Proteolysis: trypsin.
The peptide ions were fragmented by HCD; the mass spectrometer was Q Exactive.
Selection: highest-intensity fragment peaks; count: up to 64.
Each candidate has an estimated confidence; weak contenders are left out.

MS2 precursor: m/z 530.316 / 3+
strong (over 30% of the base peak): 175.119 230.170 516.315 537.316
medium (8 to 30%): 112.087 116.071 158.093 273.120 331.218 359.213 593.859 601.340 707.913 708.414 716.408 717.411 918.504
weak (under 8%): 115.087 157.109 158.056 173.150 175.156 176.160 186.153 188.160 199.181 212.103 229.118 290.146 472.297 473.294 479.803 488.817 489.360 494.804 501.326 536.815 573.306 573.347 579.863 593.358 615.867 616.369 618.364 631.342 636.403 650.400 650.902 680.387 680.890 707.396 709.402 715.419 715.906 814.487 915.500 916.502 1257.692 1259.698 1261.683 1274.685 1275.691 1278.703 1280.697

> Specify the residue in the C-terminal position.
The residue is arginine (R).

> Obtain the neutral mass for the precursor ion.
First m/z − 1.00728, then × 3: 1587.926 Da.

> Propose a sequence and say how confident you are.
[+229.1629]-ELEK[+229.1629]DLIDR (0.99)

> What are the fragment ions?
y(1) = 175.12 | b(5)++ = 537.32 | y(4) = 516.32 | whole tag = 230.17 | b(1) = 359.21 | b(6)++ = 593.86 | b(8)++ iso1 = 708.41 | y(1)-NH3 = 158.09 | b(8)++ = 707.91 | y(2)-NH3 = 273.12 | imm R-NH3 = 112.09 | b(3) = 601.34 | a(1) = 331.22 | b(2) = 472.30 | y(8)++ iso1 = 616.37 | y(8)++ = 615.87 | internal-K[+229.1629]D = 473.29 | b(4)++ = 479.80 | y(2) = 290.15 | internal-LEK[+229.1629]D = 715.42 | b(7)++ iso1 = 650.90 | y(6)++ = 494.80 | y(1)-H2O = 157.11 | b(7)++ = 650.40 | a(3) = 573.35 | y(5) = 631.34 | internal-DL = 229.12

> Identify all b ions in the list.
b1, b2, b3, b4, b5, b6, b7 and b8.